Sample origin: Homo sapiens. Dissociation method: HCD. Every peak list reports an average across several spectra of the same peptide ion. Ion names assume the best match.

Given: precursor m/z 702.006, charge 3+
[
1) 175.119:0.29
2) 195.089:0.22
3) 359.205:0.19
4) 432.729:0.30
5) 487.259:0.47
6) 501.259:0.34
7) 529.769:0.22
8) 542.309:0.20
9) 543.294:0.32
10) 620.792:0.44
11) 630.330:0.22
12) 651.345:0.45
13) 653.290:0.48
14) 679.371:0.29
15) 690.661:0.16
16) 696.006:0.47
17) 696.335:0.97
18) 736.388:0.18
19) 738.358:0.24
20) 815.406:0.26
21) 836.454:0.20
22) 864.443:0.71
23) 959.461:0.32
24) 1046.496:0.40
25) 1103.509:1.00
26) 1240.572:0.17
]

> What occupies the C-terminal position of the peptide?
That is arginine (R).

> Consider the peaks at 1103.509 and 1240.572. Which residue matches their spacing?
Taking the difference yields 137.063, in agreement with histidine (H), residue mass 137.059.

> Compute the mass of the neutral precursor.
2102.996 Da = 3 × (m/z − 1.00728).

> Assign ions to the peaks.
175.119 = y1 +R | 359.205 = y3 +PS | 543.294 = y5 +PS | 630.330 = y6 +S | 815.406 = y8 +GQ | 959.461 = y10 +GS | 1046.496 = y11 +S | 1103.509 = y12 +G | 1240.572 = y13 +H | 620.792 = y13²⁺ | 542.309 = b5 | 679.371 = b6 +H | 736.388 = b7 +G | 864.443 = b8 +Q | 432.729 = b8²⁺ | 501.259 = b9²⁺ +H | 529.769 = b10²⁺ +G | 836.454 = a8 | 696.006 = precursor-H2O³⁺ | 696.335 = precursor-NH3³⁺ | 195.089 = internal GH

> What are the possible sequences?
RQSLGHGQHGSGSGQSPSPSR
Assignment confidence: 0.99
Close rivals: none close

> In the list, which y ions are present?
y1, y3, y5, y6, y8, y10, y11, y12 and y13.

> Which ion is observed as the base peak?
The signal at m/z 1103.509 corresponds to y12, namely the last 12 residues (GSGSGQSPSPSR), charge 1+.